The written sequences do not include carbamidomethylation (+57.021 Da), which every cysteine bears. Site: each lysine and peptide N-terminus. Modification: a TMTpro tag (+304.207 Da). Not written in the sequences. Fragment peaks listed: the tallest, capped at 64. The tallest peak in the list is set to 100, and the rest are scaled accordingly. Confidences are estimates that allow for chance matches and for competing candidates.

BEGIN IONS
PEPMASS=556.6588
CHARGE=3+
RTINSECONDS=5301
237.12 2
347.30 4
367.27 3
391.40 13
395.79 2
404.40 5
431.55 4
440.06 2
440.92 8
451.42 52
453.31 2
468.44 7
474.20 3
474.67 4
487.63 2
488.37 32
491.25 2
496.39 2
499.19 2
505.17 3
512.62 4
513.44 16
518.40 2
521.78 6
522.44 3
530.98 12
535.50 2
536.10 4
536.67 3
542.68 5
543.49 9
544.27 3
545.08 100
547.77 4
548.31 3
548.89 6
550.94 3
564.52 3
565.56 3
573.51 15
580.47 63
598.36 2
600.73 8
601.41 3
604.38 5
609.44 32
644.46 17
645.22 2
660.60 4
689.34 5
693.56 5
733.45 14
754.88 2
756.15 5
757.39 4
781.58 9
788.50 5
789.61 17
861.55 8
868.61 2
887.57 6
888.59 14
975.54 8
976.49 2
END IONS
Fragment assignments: y1+ +K 451.42, y2+ +E 580.47, y3+ +L 693.56, y3++ 347.30, y4++ +N 404.40, y5++ +Q 468.44, b1+ +W 491.25, b2+ +L 604.38, b3+ +E 733.45, b4+ +Q 861.55, b5+ +N 975.54, b5++ 488.37, b6++ +L 545.08, b7++ +E 609.44, y4-H2O+ 789.61, b5+ M+1 976.49
Interpretation: WLEQNLEK 99%
Modified residues: only the fixed ones
Molecular formula: C64[13C]14H124N14[15N]4O21
Calculated monoisotopic mass: 1666.9540 Da
Share of listed intensity explained: 59%
Bonds covered: 7 of 7
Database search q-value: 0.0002
Taxon: Mus musculus
Observed mass: 1666.955 Da

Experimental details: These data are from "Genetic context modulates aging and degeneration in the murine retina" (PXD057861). The sample under study is from Mus musculus. Experimental condition: material: retina; mixed conditions: nine mouse strains at 4, 12 and 18 months, both sexes, plus pooled carrier channel. enzyme=trypsin. Measured on Orbitrap Eclipse (CID). MS2 resolution: low (0.5 m/z tolerance).